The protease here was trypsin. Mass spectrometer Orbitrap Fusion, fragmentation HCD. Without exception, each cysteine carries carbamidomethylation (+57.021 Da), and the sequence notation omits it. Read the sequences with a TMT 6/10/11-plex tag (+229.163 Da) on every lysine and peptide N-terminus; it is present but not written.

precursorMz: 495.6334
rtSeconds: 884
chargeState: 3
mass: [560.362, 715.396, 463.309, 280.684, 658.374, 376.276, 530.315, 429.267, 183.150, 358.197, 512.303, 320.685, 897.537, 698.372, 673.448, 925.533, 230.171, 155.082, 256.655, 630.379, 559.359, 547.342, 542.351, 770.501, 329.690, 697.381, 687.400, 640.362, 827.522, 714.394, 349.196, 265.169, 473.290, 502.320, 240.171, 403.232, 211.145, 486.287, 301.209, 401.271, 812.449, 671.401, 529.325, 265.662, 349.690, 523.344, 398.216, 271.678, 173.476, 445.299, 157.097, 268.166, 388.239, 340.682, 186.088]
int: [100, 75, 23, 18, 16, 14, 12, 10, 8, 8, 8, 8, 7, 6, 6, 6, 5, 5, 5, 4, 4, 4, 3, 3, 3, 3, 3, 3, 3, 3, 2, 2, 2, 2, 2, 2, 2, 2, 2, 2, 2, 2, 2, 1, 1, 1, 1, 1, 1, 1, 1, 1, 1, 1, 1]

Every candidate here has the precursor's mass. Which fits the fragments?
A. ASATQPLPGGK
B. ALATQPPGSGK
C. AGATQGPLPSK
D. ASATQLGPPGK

The answer is C. Ion matches (b and y): 3 for A, 2 for B, 14 for C and 3 for D.

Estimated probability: 99%
Fragment assignments: 376.276 -> y1 +K | 463.309 -> y2 +S | 560.362 -> y3 +P | 280.684 -> y3²⁺ | 673.448 -> y4 +L | 770.501 -> y5 +P | 827.522 -> y6 +G | 301.209 -> b1 +A | 429.267 -> b3 +GA | 530.315 -> b4 +T | 658.374 -> b5 +Q | 715.396 -> b6 +G | 812.449 -> b7 +P | 925.533 -> b8 +L | 445.299 -> y2-H2O | 542.351 -> y3-H2O | 271.678 -> y3-H2O²⁺ | 512.303 -> b4-H2O | 640.362 -> b5-H2O | 697.381 -> b6-H2O | 698.372 -> b6-NH3 | 401.271 -> a3 | 502.320 -> a4 | 630.379 -> a5 | 687.400 -> a6 | 897.537 -> a8 | 155.082 -> int GP | 183.150 -> int PL-CO | 186.088 -> int QG | 211.145 -> int PL | 268.166 -> int GPL | 230.171 -> whole tag